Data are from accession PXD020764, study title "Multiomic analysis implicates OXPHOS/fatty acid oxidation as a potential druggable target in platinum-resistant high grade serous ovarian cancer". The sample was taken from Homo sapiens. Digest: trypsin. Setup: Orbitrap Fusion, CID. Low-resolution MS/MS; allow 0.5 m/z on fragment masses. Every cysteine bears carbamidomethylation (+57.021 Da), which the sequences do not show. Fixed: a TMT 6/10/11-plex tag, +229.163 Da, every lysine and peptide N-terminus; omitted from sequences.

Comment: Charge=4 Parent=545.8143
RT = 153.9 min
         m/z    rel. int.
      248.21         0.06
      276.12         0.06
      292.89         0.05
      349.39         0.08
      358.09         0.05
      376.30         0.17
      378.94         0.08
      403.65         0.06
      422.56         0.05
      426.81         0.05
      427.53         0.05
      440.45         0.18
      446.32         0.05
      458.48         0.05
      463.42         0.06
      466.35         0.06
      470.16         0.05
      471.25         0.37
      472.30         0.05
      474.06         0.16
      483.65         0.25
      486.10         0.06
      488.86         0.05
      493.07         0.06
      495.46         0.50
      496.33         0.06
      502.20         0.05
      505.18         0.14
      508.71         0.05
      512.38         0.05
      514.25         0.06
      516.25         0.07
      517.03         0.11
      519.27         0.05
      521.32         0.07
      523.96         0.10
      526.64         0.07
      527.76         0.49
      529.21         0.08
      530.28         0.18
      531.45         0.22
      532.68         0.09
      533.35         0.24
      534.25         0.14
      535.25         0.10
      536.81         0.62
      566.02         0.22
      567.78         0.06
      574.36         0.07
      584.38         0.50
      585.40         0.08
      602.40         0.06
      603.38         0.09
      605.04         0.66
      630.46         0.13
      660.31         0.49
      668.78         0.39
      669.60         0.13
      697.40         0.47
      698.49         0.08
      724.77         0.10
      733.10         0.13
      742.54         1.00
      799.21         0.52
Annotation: 474.06 (y3) | 603.38 (y4) | 531.45 (y8²⁺) | 605.04 (y9²⁺) | 668.78 (y10²⁺) | 742.54 (y11²⁺) | 799.21 (y12²⁺) | 358.09 (b1) | 471.25 (b2) | 584.38 (b3) | 697.40 (b4) | 733.10 (b10²⁺) | 495.46 (y11³⁺ or y7²⁺) | 472.30 (b2 isotope) | 585.40 (b3 isotope) | 698.49 (b4 isotope)
Putative IDs:
* QLLLFQFAHHLELWR | 99%
Elemental formula: C103[13C]4H159N26[15N]O22 | Calculated monoisotopic mass: 2179.2258 Da | Precursor error: +1.1 ppm | Intensity explained: 48% | Backbone bonds with an ion: 10 of 14 | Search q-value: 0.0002 | Species: Homo sapiens | Measured neutral mass: 2179.228 Da